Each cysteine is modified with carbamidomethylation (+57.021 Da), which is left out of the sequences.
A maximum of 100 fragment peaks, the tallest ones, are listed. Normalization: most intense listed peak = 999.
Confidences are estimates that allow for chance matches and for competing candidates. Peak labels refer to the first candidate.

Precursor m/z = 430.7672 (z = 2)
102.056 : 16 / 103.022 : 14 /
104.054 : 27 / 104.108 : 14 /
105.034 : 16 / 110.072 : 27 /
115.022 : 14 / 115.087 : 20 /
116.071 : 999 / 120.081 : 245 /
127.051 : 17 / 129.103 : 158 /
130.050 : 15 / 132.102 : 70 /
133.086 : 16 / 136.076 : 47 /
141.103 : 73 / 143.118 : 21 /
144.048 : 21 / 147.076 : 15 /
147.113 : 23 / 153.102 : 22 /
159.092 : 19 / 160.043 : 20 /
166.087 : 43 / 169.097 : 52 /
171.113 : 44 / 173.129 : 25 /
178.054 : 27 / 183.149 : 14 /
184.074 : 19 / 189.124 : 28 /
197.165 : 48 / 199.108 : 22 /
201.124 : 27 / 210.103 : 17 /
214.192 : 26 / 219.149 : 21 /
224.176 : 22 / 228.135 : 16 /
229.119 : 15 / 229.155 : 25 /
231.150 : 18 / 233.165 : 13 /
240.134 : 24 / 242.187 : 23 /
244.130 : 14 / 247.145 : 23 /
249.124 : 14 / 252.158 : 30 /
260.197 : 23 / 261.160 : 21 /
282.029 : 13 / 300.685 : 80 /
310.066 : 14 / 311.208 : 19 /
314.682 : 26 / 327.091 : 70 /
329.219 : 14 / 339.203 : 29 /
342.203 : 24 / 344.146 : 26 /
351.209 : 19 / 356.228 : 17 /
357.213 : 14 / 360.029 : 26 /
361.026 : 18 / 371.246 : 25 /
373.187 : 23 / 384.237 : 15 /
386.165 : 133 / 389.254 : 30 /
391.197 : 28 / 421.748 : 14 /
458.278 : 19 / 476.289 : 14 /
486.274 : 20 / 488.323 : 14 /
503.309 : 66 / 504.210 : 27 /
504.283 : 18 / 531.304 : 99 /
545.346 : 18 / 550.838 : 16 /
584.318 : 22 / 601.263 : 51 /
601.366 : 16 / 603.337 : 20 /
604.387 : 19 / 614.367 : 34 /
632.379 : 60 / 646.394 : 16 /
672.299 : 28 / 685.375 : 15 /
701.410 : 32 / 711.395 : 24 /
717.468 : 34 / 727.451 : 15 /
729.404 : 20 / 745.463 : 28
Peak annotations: {"116.071": "y1 +P", "229.155": "y2 +L", "242.187": "b2 +KL", "389.254": "b3 +F", "488.323": "b4 +V", "545.346": "b5 +G", "632.379": "b6 +S", "745.463": "b7 +L", "224.176": "b2-H2O", "371.246": "b3-H2O", "614.367": "b6-H2O", "727.451": "b7-H2O", "214.192": "a2", "604.387": "a6", "717.468": "a7", "244.130": "internal VGS", "357.213": "internal VGSL", "391.197": "internal FVGS", "120.081": "imm. F"}
Best hit: KLFVGSLP
Probability correct: 0.99
Modified residues: none | Elemental formula: C42H69N9O10 | Share of listed intensity explained: 41% | Bonds covered: 6 of 7 | Observed mass: 859.520 Da | Residues the ladder does not order: K1-L2

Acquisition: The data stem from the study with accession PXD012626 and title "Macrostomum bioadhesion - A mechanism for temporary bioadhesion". Sample: Macrostomum lignano. Sample conditions: strain: DV1; material: tail tissue; extract: deglycosylated. Enzymatic digestion was performed using Lys-N. Instrument: Q Exactive; fragmentation: HCD.